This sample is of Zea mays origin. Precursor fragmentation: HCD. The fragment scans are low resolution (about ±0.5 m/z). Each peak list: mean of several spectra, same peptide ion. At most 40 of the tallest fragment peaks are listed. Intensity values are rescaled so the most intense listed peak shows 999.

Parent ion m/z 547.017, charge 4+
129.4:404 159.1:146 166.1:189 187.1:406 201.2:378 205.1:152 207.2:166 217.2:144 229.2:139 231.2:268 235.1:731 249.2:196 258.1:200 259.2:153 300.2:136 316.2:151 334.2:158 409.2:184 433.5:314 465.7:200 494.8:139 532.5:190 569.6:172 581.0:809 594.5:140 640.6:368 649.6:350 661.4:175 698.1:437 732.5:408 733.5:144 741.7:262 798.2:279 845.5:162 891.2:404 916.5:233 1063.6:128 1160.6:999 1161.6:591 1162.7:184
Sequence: GAEFGELSPHPFAIADHAYR
Assignment confidence: very high, 99%
PTMs: none
Calculated mass: 2184.0389 Da
Share of listed intensity explained: 64%
Bond coverage: 13 of 19
Order not fixed by the main ion series: G1-E3, G5-E6, D16-H17, A18-R20
Marked peaks: 409.2 = y_3 +AYR, 205.1 = y_3(2+), 661.4 = y_5 +DH, 732.5 = y_6 +A, 845.5 = y_7 +I, 916.5 = y_8 +A, 1063.6 = y_9 +F, 1160.6 = y_10 +P, 581.0 = y_10(2+), 649.6 = y_11(2+) +H, 433.5 = y_11(3+), 698.1 = y_12(2+) +P, 465.7 = y_12(3+), 741.7 = y_13(2+) +S, 494.8 = y_13(3+), 798.2 = y_14(2+) +L, 891.2 = y_16(2+) +GE, 594.5 = y_16(3+), 258.1 = b_3 +GAE, 640.6 = y_11-H2O(2+), 532.5 = y_9(2+) or y_14(3+), 733.5 = y_6 M+1, 1161.6 = y_10 M+1